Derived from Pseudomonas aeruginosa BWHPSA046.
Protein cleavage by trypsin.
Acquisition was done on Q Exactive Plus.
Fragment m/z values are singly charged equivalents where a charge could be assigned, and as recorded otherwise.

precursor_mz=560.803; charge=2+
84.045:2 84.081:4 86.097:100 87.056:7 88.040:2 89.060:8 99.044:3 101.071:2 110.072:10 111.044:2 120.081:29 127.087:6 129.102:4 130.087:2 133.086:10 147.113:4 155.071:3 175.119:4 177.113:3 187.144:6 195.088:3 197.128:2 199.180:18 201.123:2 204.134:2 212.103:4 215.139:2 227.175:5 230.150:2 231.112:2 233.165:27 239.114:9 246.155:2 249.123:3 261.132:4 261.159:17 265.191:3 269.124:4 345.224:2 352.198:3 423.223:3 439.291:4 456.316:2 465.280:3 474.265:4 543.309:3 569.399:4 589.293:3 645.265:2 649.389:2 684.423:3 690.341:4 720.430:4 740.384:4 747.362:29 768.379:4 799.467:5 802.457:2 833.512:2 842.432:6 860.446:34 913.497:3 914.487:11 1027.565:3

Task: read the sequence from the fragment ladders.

A neutral mass of 1119.591 Da follows from the precursor at m/z 560.803 with charge 2+.

The y-ion series, read from the C-terminus, with a start of 19.018 (water plus a proton):
y1 175.119: +156.101 = R
y3 345.224: +170.105 = possibly A + V, or G + L/I
y4 474.265: +129.041 = E
y5 589.293: +115.028 = D
y6 690.341: +101.048 = T
y7 747.362: +57.021 = G
y8 860.446: +113.084 = L/I
The whole peptide (MH+) lies 260.15 above the last y ion, matching possibly F + L/I

Combined: <260.15>LGTDE<170.105>R. These steps give only the mass of each gap. L is written for L/I.

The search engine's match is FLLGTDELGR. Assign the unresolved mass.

260.15 = FL (calculated 260.152)
170.105 = LG (calculated 170.106)
Whole peptide: calculated 1119.592 Da, measured 1119.591.

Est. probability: 99%
Peak labels: 84.045 immonium E-H2O | 86.097 immonium L/I | 88.040 immonium D | 120.081 immonium F | 175.119 y1 | 199.180 internal-LL-CO | 227.175 internal-LL | 233.165 a2 | 261.159 b2 | 345.224 y3 | 474.265 y4 | 589.293 y5 | 690.341 y6 | 747.362 y7 | 842.432 y8-H2O | 860.446 y8